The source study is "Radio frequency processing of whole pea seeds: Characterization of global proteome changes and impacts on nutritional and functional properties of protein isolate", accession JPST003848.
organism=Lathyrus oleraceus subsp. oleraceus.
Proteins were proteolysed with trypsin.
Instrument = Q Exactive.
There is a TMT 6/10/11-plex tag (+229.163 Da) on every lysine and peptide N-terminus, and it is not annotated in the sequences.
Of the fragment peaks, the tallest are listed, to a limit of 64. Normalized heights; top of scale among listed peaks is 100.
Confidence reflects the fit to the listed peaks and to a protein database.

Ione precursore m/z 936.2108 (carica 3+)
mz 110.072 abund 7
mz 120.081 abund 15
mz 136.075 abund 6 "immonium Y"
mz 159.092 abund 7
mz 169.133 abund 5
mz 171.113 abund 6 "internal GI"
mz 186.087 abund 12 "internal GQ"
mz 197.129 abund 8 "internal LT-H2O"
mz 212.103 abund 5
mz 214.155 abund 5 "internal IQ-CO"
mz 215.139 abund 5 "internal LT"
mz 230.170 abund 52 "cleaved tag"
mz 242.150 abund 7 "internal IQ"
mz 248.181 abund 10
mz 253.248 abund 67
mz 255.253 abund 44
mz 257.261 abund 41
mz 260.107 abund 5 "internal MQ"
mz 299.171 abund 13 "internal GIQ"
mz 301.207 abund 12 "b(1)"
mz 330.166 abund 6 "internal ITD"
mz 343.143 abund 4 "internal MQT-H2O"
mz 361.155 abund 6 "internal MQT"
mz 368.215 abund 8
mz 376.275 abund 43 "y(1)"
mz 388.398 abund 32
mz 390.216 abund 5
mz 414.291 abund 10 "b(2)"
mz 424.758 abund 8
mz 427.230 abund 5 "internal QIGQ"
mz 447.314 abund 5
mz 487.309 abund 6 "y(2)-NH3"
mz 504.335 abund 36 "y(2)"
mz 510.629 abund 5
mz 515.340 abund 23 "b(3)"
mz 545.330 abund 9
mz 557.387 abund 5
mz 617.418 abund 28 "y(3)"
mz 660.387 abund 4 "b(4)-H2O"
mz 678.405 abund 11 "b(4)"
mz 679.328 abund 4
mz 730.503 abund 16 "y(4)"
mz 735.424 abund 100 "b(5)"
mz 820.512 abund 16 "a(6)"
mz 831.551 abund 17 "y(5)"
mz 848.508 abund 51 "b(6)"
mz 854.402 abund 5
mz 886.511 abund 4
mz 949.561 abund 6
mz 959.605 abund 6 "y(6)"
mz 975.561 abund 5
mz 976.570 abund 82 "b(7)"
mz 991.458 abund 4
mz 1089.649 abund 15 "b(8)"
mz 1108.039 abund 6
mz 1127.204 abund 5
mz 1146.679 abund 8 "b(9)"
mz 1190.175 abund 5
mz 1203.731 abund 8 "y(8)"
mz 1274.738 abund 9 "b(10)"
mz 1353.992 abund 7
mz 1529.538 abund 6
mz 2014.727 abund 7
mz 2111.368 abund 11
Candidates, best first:
1. ALTYGIQIGQITDIMQTLLQK, 99%
Molecular formula: C121[13C]8H218N28[15N]2O36S; Calculated mass: 2805.6080 Da; Source protein: DUF7894 domain-containing protein (KIW84_010459, A0A9D4YK16); Location: 131-151; Measured neutral mass: 2805.611 Da; Order not shown by the fragments: I11-D13, I14-M15